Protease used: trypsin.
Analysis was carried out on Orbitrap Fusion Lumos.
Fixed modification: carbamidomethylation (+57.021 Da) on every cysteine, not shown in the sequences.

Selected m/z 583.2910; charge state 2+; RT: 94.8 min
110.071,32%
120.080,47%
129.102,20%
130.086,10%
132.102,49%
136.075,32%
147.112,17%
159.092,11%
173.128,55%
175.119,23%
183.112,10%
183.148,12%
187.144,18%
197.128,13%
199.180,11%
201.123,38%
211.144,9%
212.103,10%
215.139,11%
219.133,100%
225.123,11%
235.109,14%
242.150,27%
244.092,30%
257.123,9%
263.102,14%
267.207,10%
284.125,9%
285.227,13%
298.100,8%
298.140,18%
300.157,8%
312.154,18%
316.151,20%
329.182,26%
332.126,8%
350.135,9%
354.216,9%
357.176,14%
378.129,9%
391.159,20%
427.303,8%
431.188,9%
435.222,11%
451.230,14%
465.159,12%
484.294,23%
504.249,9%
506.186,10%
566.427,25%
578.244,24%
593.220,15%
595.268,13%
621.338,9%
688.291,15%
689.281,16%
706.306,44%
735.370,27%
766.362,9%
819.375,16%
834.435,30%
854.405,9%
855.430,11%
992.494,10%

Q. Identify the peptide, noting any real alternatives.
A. LSDFDQLQSL
Assignment confidence: 0.99

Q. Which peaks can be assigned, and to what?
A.
219.13 → y2
173.13 → a2
132.10 → y1
120.08 → immonium F
706.31 → b6
201.12 → b2
329.18 → y3-H2O
578.24 → b5
316.15 → b3
391.16 → FDQ internal
298.14 → b3-H2O
689.28 → b6-NH3
688.29 → b6-H2O
357.18 → DQL internal
465.16 → SDFD internal
183.11 → b2-H2O
506.19 → DFDQ internal
350.14 → SDF internal
378.13 → DFD internal

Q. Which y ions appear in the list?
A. y1 and y2.